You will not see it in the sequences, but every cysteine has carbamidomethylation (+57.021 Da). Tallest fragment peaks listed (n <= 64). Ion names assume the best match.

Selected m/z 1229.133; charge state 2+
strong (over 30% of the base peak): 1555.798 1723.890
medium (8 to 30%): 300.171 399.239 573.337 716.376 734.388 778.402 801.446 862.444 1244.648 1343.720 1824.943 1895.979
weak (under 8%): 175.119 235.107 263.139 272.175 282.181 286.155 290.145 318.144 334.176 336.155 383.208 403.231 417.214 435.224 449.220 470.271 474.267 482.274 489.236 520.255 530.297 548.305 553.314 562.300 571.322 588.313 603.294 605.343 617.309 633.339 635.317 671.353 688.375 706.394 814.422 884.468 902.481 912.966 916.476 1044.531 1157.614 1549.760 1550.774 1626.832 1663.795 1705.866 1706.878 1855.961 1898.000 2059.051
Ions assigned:
y1: 175.119
y2: 290.145
y3: 403.231
y4: 474.267
y5: 573.337
y7: 801.446
y8: 916.476
y9: 1044.531
y10: 1157.614
y11: 1244.648
y12: 1343.720
y14: 1555.798
y14(2+): 778.402
y15: 1626.832
y16: 1723.890
y16(2+): 862.444
y17: 1824.943
y17(2+): 912.966
y18: 1895.979
y19: 2059.051
b2: 300.171
b3: 399.239
b4: 562.300
b5: 633.339
b6: 734.388
b8: 902.481
y16-H2O: 1705.866
y16-NH3: 1706.878
b6-H2O: 716.376
b8-H2O: 884.468
a2: 272.175
a5: 605.343
a6: 706.394
YA internal: 235.107
VY internal: 263.139
WV internal: 286.155
YAT-H2O internal: 318.144
VYA internal: 334.176
YAT internal: 336.155
VYAT internal: 435.224
WVY internal: 449.220
WVYA internal: 520.255
Hits:
- LWVYATPAPDVSLQDLDVAIDR - very strong, 99%
Matched intensity: 86% | Cleavages seen: 18 of 21 | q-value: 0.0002 | Precursor neutral mass: 2456.251 Da

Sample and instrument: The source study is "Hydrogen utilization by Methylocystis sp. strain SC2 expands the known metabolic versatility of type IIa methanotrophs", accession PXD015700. The sample was obtained from Methylocystis hydrogenophila. Experimental condition: strain: SC2; material: cells. Digested with trypsin. Instrument = Q Exactive.